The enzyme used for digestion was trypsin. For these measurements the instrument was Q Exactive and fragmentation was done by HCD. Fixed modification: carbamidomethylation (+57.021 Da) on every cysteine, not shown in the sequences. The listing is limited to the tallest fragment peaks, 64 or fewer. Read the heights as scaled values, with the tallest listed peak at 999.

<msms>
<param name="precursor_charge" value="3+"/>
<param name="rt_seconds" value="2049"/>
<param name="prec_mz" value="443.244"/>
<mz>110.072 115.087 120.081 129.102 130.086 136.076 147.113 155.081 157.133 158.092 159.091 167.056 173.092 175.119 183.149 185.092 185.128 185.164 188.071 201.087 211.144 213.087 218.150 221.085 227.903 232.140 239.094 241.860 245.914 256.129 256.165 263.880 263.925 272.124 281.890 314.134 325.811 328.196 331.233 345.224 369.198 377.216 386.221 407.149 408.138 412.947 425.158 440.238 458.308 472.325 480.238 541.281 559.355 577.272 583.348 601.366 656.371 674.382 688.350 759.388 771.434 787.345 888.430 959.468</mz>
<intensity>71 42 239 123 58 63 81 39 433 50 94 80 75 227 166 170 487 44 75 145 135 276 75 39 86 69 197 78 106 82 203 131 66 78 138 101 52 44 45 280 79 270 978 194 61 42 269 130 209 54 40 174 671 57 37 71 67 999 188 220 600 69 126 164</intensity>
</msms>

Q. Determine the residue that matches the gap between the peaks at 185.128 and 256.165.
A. The interval measures 71.037 and matches alanine (A), residue mass 71.037.

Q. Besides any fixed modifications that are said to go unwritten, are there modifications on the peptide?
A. No modifications to list.

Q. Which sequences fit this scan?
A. IAALAEAFTAHGR
Conf.: secure

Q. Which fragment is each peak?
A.
- H immonium, 110.072
- F immonium, 120.081
- a2, 157.133
- y1-NH3, 158.092
- y1, 175.119
- b2, 185.128
- y2, 232.140
- b3, 256.165
- internal AEA, 272.124
- y3, 369.198
- y4, 440.238
- y9++, 480.238
- y5, 541.281
- y6, 688.350
- y7, 759.388
- y8, 888.430
- y9, 959.468

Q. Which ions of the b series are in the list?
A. b2 and b3.

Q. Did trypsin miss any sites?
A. Missed cleavages: none.

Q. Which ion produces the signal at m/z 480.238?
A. Peak at m/z 480.238, assigned y9++: the last 9 residues (AEAFTAHGR), charge 2+.

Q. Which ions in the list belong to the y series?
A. y1, y2, y3, y4, y5, y6, y7, y8 and y9.